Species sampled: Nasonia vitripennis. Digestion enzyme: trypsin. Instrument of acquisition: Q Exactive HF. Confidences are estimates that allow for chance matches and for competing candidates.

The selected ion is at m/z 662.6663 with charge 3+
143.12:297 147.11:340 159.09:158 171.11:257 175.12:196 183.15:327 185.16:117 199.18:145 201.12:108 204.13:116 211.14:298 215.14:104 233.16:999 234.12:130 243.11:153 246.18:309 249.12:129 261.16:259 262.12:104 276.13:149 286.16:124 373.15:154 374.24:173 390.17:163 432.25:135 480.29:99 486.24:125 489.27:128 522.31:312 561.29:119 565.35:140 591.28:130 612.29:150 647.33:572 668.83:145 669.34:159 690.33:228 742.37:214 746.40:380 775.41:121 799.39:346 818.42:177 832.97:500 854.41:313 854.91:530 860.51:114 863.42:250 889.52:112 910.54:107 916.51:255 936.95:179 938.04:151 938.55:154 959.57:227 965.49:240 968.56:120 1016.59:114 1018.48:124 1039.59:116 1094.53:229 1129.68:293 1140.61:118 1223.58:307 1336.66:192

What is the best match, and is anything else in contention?
- LFQNFLEEFKEEGEVK | 0.99

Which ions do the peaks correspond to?
y_1: 147.11
a_2: 233.16
internal-NF-CO: 234.12
internal-QN: 243.11
y_2: 246.18
b_2: 261.16
internal-NF: 262.12
internal-FQ: 276.13
y_4: 432.25
b_4-NH3: 486.24
y_5: 561.29
y_10++: 612.29
y_11++: 668.83
y_11++ isotope: 669.34
y_6: 690.33
y_12++: 742.37
y_13++: 799.39
y_7: 818.42
y_14-H2O++: 854.41
y_14-NH3++: 854.91
y_14++: 863.42
y_15++: 936.95
y_8: 965.49
y_9: 1094.53
y_10: 1223.58
y_11: 1336.66

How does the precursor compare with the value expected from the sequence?
A theoretical m/z of 662.6667 puts the error at -0.6 ppm.

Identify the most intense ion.
m/z 233.16 is assigned as a_2, that is, the first 2 residues (LF), charge 1+, minus CO.